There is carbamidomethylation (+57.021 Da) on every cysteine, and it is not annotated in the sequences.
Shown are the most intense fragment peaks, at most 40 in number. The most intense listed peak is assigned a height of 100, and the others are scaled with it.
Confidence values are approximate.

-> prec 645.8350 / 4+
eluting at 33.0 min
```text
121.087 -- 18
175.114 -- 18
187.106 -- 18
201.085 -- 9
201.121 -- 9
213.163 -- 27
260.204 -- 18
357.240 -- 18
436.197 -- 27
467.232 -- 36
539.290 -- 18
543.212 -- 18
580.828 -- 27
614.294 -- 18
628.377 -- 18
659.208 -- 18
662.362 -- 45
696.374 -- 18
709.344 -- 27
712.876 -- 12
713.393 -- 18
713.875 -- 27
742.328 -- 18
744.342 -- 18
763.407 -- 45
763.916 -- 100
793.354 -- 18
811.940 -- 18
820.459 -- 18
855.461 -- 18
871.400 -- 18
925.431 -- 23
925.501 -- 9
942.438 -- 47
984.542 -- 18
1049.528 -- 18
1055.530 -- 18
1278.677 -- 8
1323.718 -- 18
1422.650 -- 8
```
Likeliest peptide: SLHEFEQALTTYGSELKSDAIIK
Match probability: 0.90
Mods: none
Theoretical neutral mass: 2579.3119 Da
Precursor error: -0.4 ppm
Backbone bonds with an ion: 9 of 22
Order not fixed by the main ion series: S1-L2, H3-E4, E6-Q7, G13-K23
Fragment annotation:
| m/z | ion |
|---|---|
| 580.828 | y_11++ |
| 1323.718 | y_12 |
| 662.362 | y_12++ |
| 712.876 | y_13++ |
| 763.407 | y_14++ |
| 855.461 | y_16++ |
| 201.121 | b_2 |
| 467.232 | b_4 |
| 614.294 | b_5 |
| 871.400 | b_7 |
| 436.197 | b_7++ |
| 942.438 | b_8 |
| 1055.530 | b_9 |
| 628.377 | y_6-H2O |

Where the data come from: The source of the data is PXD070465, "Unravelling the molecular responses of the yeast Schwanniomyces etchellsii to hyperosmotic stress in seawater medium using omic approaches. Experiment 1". Conditions of this sample: organism: Schwanniomyces etchellsii; strain: CECT 11406; material: yeast cells. The protease here was trypsin. Note that the instrument was TripleTOF 6600+.